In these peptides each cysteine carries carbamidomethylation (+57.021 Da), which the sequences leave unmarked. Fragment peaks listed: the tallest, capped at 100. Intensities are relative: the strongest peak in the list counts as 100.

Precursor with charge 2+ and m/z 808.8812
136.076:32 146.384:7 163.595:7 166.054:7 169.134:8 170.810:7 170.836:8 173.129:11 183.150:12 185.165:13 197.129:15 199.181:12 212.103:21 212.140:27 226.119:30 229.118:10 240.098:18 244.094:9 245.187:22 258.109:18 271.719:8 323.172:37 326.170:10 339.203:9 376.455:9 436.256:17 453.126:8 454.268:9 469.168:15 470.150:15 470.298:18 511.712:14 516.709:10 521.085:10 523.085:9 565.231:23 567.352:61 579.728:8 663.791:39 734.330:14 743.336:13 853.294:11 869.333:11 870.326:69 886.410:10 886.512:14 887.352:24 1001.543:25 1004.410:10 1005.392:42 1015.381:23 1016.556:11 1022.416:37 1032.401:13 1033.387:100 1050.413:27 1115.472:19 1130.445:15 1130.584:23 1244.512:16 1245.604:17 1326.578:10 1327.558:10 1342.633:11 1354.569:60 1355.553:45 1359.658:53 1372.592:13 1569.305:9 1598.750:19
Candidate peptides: {"QENDEDRYPPQLL": "very strong, 99%"}
Modified residues: none | Molecular formula: C69H105N19O26 | Bond coverage: 11 of 12 | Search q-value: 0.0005 | Protein: J domain-containing protein (dnj-9, P91243) | Position in protein: 152-164 | Precursor neutral mass: 1615.748 Da
Fragment annotation:
136.076 → Imm-Y
226.119 → int(PQ)
240.098 → b2-H2O
244.094 → int(EN)
245.187 → y2
258.109 → b2
323.172 → int(PPQ)
339.203 → int(PQL)
436.256 → int(PPQL)
469.168 → b4-H2O
470.150 → b4-NH3
470.298 → y4
516.709 → b8-H2O^2
565.231 → b9-H2O^2
567.352 → y5
734.330 → b12-H2O^2
743.336 → b12^2
869.333 → b7-H2O
870.326 → b7-NH3
886.512 → y7
887.352 → b7
1001.543 → y8
1022.416 → a8
1032.401 → b8-H2O
1033.387 → b8-NH3
1050.413 → b8
1130.445 → b9-NH3
1130.584 → y9
1244.512 → b10
1245.604 → y10
1342.633 → y11-NH3
1354.569 → b11-H2O
1355.553 → b11-NH3
1359.658 → y11
1372.592 → b11

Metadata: Organism of origin: Caenorhabditis elegans. Meiotic nuclei isolated from young adults; anti-HA immunoprecipitation of SYP-4::HA, SDS-PAGE, in-gel trypsin or chymotrypsin digestion; nanoLC C18 (HSS T3) coupled to Orbitrap Fusion Lumos, positive mode, data-dependent MS/MS; Mascot search with phospho (STY). Sample conditions: strain: syp-4::ha(ie29); gfp::cosa-1(meIs8); genotype: HA-tagged SYP-4, GFP-tagged COSA-1; material: meiotic nuclei from germline; time: young adult (48 hours after L1); medium: peptone-enriched nematode growth medium with E. coli OP50; treatment: bait: anti-HA antibody (SYP-4::HA); extract: anti-HA immunoprecipitation, in-gel digestion. Protease used: chymotrypsin.